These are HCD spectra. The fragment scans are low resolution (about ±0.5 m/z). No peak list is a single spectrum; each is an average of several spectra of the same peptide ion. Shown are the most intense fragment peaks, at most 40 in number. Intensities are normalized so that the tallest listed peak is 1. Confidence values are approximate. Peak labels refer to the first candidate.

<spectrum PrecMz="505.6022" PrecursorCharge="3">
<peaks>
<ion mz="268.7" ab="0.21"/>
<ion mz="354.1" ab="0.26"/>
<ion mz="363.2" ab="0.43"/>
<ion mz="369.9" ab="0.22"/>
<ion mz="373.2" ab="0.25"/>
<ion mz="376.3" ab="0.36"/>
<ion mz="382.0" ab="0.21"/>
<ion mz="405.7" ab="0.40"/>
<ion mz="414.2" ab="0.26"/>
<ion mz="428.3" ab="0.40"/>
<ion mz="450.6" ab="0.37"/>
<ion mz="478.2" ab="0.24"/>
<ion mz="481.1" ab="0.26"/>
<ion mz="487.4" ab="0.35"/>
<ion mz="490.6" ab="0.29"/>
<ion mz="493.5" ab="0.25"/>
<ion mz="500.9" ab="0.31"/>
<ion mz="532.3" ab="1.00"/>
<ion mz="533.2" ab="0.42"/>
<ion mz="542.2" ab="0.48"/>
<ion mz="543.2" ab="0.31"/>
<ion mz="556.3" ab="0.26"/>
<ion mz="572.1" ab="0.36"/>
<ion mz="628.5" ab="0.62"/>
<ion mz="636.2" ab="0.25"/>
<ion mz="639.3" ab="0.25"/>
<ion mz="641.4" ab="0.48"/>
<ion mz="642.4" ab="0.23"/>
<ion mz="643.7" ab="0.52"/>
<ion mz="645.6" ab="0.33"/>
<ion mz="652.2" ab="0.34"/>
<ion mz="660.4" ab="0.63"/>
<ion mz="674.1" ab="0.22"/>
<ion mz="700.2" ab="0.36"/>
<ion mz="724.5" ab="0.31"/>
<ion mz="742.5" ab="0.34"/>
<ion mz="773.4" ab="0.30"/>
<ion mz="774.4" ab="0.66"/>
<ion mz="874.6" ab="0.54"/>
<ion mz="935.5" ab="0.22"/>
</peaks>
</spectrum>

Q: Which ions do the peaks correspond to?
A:
376.3,y3 +NDK
532.3,y5 +GV
660.4,y6 +Q
773.4,y7 +L
874.6,y8 +T
487.4,y9++ +V
542.2,b5
641.4,b6 +V
742.5,b7 +T
428.3,b4 or b8++
533.2,y5 13C
642.4,b6 13C

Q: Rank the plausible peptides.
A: KQGNNVTLQGVNDK - 99%